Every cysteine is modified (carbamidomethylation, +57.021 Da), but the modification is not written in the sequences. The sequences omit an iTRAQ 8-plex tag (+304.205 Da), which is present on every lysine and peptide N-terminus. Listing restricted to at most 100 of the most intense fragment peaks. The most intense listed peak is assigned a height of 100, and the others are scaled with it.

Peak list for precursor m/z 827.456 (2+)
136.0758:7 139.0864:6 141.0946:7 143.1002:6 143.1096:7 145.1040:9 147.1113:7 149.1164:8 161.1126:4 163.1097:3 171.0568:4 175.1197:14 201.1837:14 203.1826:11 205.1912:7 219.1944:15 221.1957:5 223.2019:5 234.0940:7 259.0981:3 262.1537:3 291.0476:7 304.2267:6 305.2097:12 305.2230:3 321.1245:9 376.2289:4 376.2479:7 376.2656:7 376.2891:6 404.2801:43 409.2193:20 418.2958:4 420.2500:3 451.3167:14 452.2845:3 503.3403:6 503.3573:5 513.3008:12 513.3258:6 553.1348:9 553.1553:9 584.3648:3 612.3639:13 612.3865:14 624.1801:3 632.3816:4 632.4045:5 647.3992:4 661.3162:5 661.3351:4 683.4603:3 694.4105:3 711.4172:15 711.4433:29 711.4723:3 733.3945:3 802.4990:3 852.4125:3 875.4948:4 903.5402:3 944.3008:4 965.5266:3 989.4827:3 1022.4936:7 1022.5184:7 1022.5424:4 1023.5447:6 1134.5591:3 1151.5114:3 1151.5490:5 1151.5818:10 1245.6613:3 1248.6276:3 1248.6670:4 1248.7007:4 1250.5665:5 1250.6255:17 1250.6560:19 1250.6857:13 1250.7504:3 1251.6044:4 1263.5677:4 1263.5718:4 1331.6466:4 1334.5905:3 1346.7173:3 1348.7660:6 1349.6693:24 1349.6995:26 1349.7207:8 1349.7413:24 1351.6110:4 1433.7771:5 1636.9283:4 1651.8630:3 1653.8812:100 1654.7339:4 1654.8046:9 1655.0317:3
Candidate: VVEGLTINDFSR
Conf.: 0.99
Modifications: only the fixed ones
Formula: C66[13C]7H120N19[15N]O23
Calculated mass: 1652.9040 Da
Intensity explained: 18%
Backbone bonds with an ion: 8 of 11
Measured neutral mass: 1652.897 Da
Residues the ladder does not order: G4-L5, I7-D9
Ions assigned:
* 404.2801 = b1
* 409.2193 = y3
* 1250.6255 = y11
* 175.1197 = y1
* 305.2097 = intact tag
* 1151.5818 = y10
* 1022.5184 = y9
* 376.2891 = a1
* 503.3573 = b2
* 632.3816 = b3
* 903.5402 = b6
* 852.4125 = y7
* 1134.5591 = y10-NH3
* 802.4990 = b5
* 262.1537 = y2

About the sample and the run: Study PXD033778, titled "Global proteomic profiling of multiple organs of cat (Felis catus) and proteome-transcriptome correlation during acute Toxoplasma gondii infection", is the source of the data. The sample originates from Felis catus. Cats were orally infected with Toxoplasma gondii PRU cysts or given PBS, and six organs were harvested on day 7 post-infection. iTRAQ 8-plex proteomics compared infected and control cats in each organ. Conditions of this sample: time: 7 days post-infection. The protease used was trypsin. Which instrument? TripleTOF 5600.